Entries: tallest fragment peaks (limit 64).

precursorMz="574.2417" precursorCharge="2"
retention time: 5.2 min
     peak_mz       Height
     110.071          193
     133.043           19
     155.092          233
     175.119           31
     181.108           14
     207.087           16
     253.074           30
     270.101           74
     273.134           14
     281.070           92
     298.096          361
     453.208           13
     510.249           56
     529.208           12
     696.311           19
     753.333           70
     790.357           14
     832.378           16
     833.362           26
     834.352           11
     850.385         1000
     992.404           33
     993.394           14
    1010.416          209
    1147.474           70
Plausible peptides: {"HC[+57.0215]PGGEGMFR": 0.99}
Error: -0.9 ppm; Backbone bonds with an ion: 6 of 9; Residues the ladder does not order: G5-E6, G7-F9
Ion assignments:
110.071,immonium H
133.043,immonium C(cam)
175.119,y(1)
270.101,a(2)
298.096,b(2)
510.249,y(4)
529.208,internal PGGEGM
696.311,y(6)
753.333,y(7)
832.378,y(8)-18
833.362,y(8)-17
850.385,y(8)
992.404,y(9)-18
993.394,y(9)-17
1010.416,y(9)
1147.474,precursor

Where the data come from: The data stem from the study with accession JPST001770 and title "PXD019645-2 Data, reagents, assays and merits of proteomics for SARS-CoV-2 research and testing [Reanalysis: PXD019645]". For digestion, trypsin was used. Instrument of acquisition: Orbitrap Fusion Lumos.